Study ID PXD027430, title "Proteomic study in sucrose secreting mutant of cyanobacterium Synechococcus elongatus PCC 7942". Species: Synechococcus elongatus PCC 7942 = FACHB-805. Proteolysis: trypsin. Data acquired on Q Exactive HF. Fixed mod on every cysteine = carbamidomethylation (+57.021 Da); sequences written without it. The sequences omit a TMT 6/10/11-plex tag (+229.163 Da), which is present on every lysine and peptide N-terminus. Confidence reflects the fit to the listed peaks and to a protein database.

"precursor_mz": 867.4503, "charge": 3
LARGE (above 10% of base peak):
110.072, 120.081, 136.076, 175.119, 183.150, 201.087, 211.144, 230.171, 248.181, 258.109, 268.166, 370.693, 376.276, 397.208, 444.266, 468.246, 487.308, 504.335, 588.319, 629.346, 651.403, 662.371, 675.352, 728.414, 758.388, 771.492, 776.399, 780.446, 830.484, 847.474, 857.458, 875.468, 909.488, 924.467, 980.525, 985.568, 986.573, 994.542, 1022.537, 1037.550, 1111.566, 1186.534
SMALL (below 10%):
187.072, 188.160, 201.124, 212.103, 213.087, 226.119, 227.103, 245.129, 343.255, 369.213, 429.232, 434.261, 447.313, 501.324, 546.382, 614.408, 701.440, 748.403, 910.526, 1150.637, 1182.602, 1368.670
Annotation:
- 120.08: Imm-F
- 183.15: PI-CO internal
- 187.07: GE internal
- 201.09: EA internal
- 201.12: TV internal
- 211.14: PI internal
- 230.17: whole tag
- 245.13: FP internal
- 258.11: GEA internal
- 268.17: PIG internal
- 376.28: y1
- 397.21: PIGE internal
- 444.27: b2
- 468.25: PIGEA internal
- 487.31: y2-NH3
- 504.34: y2
- 588.32: b4
- 651.40: y3
- 675.35: b5
- 748.40: a6
- 758.39: b6-H2O
- 776.40: b6
- 780.45: y4
- 847.47: a7
- 857.46: b7-H2O
- 875.47: b7
- 909.49: y5
- 980.53: y6
- 994.54: a8
- 1022.54: b8
- 1111.57: y7
- 1182.60: y8
- 1368.67: y10
Hits:
1. VDGSSTVFPIGEAMAEEFQK, confident
Modifications: only the fixed ones
Formula: C110[13C]8H184N24[15N]2O37S
Share of listed intensity explained: 69%
Observed mass: 2599.329 Da
Order not shown by the fragments: V1-D2, G3-S4, P9-I10, G11-E12